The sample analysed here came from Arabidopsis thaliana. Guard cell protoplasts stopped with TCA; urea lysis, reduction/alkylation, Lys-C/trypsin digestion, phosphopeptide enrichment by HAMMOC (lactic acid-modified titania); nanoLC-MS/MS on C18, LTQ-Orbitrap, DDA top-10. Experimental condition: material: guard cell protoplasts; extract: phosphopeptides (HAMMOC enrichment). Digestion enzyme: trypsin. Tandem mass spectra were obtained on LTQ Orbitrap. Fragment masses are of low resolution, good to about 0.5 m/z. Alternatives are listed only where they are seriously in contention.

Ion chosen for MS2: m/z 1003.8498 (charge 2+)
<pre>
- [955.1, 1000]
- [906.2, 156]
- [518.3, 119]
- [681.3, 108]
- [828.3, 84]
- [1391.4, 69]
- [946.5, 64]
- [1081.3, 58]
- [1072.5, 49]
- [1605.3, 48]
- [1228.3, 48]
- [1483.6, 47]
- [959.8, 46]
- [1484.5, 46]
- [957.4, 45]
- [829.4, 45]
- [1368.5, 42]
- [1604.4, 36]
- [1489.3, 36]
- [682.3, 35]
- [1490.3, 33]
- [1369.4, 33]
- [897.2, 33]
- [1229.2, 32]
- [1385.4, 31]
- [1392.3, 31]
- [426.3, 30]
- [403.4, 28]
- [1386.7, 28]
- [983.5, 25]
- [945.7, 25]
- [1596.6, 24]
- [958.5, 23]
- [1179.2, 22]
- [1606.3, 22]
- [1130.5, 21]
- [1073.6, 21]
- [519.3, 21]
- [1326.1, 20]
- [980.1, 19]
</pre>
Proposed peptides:
- GAS[Phospho]DIDS[Phospho]EDEFYDVER (99%)
Modifications: phosphorylation on S3 and phosphorylation on S7; Bonds covered: 9 of 15; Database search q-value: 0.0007; Observed mass: 2005.685 Da; Stretches of unproven order: G1-D4, S7-E8, V14-R16
Labelled peaks:
  955.1 p-H3PO4(2+)
  518.3 y4
  681.3 y5
  828.3 y6
  1391.4 b12-H3PO4
  1081.3 b10-H3PO4
  1072.5 y8
  1228.3 b11-H3PO4
  1483.6 y11
  1484.5 y11 iso1
  957.4 y7
  829.4 y6 iso1
  1368.5 y10
  1604.4 b13
  682.3 y5 iso1
  1369.4 y10 iso1
  1229.2 b11-H3PO4 iso1
  1392.3 b12-H3PO4 iso1
  426.3 b5-H3PO4
  403.4 y3
  1596.6 y12
  958.5 y7 iso1
  1179.2 b10
  1073.6 y8 iso1
  519.3 y4 iso1